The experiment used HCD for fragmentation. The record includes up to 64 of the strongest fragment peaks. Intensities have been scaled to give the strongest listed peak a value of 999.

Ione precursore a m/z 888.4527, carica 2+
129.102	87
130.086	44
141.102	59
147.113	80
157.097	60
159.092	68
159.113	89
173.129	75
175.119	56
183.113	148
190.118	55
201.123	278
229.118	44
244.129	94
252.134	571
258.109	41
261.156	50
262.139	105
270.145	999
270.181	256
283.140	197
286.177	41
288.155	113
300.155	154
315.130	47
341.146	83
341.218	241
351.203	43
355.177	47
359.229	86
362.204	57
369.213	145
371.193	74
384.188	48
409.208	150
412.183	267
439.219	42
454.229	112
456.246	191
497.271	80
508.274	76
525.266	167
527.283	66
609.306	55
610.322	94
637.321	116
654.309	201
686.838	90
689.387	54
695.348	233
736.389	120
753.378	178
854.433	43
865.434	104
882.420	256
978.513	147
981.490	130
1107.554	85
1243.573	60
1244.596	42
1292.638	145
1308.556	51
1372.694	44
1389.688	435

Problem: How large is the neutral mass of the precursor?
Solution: It is 1774.891 Da, since (m/z − 1.00728) × 2 gives that value.

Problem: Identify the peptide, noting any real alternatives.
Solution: {"VTSVPGQELEVEVFDK": 0.99}

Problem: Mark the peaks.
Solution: 129.102 y1-H2O, 130.086 y1-NH3, 147.113 y1, 173.129 a2, 183.113 b2-H2O, 201.123 b2, 229.118 EV internal, 244.129 y2-H2O, 258.109 QE internal, 262.139 y2, 270.145 b3-H2O, 283.140 PGQ internal, 288.155 b3, 315.130 GQE internal, 369.213 b4-H2O, 371.193 QEL internal, 409.208 y3, 412.183 PGQE internal, 508.274 y4, 525.266 PGQEL internal, 609.306 y10-H2O++, 637.321 y5, 654.309 PGQELE internal, 686.838 y12-NH3++, 695.348 y12++, 736.389 y6, 865.434 y7, 978.513 y8, 1107.554 y9, 1292.638 y11, 1389.688 y12

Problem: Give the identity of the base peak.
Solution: The signal at m/z 270.145 corresponds to b3-H2O, namely the first 3 residues (VTS), charge 1+ after loss of water.